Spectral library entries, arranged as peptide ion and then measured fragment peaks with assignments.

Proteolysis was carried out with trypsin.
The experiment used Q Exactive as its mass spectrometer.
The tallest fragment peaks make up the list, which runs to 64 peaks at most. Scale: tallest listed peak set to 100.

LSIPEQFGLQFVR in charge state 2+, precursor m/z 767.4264
(120.081;37) [immonium F]
(129.102;9)
(143.118;8) [internal-GL-CO]
(155.101;3)
(169.094;3)
(171.113;8) [internal-GL]
(173.128;7) [a2]
(175.119;16) [y1]
(183.112;6) [b2-H2O]
(183.150;2)
(187.144;3)
(197.129;2)
(199.108;15) [internal-PE-CO]
(199.180;3)
(201.123;13) [b2]
(215.139;5)
(221.122;3)
(227.103;21) [internal-PE]
(227.175;3)
(229.119;3)
(233.165;4)
(240.134;3)
(244.129;3)
(258.121;3)
(261.134;2)
(261.158;3)
(262.152;2)
(265.168;6)
(271.145;6)
(280.166;2) [internal-SIP-H2O]
(296.197;6) [b3-H2O]
(298.177;3) [internal-SIP]
(318.181;5) [internal-FGL]
(327.167;2)
(339.166;4)
(355.160;17) [internal-PEQ]
(376.187;6)
(421.256;7) [y3]
(474.237;3)
(502.230;3) [internal-PEQF]
(549.315;10) [y4]
(601.818;3) [y10-H2O++]
(602.312;4) [y10-NH3++]
(662.398;4) [y5]
(672.336;3) [internal-PEQFGL]
(719.420;31) [y6]
(819.421;2)
(866.489;37) [y7]
(940.421;5)
(976.534;5)
(977.523;10) [y8-NH3]
(981.510;6)
(994.548;37) [y8]
(1105.570;4) [y9-H2O]
(1123.592;21) [y9]
(1202.623;3) [y10-H2O]
(1220.643;100) [y10]
(1490.786;3)
(1507.794;37)
(1619.822;3)
(1749.919;15)
(1864.950;16)
(1978.030;6)
(2125.097;3)
ID confidence: secure, 99%

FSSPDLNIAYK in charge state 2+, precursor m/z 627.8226
(114.091;7)
(120.081;54) [immonium F]
(129.102;19) [y1-H2O]
(130.083;7)
(136.075;14) [immonium Y]
(143.102;11)
(147.113;13) [y1]
(157.096;7)
(157.133;13)
(159.087;5)
(169.133;14)
(175.119;11)
(182.153;7)
(185.128;20)
(197.128;5)
(199.217;5)
(201.123;6)
(201.137;6)
(207.113;13) [a2]
(210.149;100)
(213.087;7)
(217.097;23) [b2-H2O]
(219.133;5)
(227.175;31)
(228.161;35)
(235.107;6) [b2]
(244.202;21)
(255.134;9)
(255.169;13)
(256.168;6)
(262.150;11)
(272.197;8)
(282.109;5)
(304.129;6) [b3-H2O]
(310.176;7) [y2]
(337.215;91)
(354.239;57)
(371.264;7)
(383.237;21)
(414.271;6)
(437.319;14)
(440.213;7)
(454.347;14)
(455.326;6)
(482.342;22)
(483.276;6)
(485.283;7)
(499.368;30)
(564.382;14)
(581.410;45)
(608.341;6) [y5]
(608.420;23)
(609.404;52)
(688.346;7)
(721.424;10) [y6]
(787.412;8)
(836.450;14) [y7]
(933.503;38) [y8]
(1001.508;8)
(1020.535;5) [y9]
(1365.699;7)
(1422.725;13)
(1523.768;15)
(1693.874;7)
ID confidence: secure, 99%

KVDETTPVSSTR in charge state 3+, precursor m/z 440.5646
(97.438;2)
(102.056;4) [immonium E]
(115.087;4)
(116.071;2)
(129.102;16)
(131.071;3)
(136.076;9)
(143.118;3)
(149.081;2)
(158.091;5) [y1-NH3]
(167.118;7)
(169.134;28) [internal-PV-CO]
(175.119;17) [y1]
(185.118;7)
(197.128;9) [internal-PV]
(199.107;2) [internal-TP]
(223.167;2)
(225.128;2)
(241.129;3)
(245.077;3) [internal-DE]
(259.140;6) [y2-NH3]
(276.167;8) [y2]
(278.143;2) [b5-H2O++]
(284.154;3)
(292.655;3)
(293.147;3)
(326.171;2) [b3-NH3]
(328.113;2)
(341.182;5)
(346.173;2) [y3-NH3]
(363.199;9) [y3]
(389.251;8)
(426.235;4)
(429.162;4)
(432.219;4) [y4-H2O]
(433.202;2) [y4-NH3]
(442.265;2)
(450.231;100) [y4]
(463.231;3)
(472.242;4) [b4]
(488.319;3)
(494.742;3)
(531.288;3) [y5-H2O]
(547.433;2)
(549.300;34) [y5]
(555.279;14) [b5-H2O]
(573.289;6) [b5]
(602.317;2)
(612.297;3)
(628.335;5)
(628.343;2) [y6-H2O]
(630.309;7)
(637.248;2)
(638.314;10)
(646.352;70) [y6]
(656.326;20) [b6-H2O]
(674.336;17) [b6]
(685.389;3)
(796.544;2)
(855.405;3)
(877.387;20)
(882.427;4)
(904.484;3)
(1019.511;4)
ID confidence: secure, 99%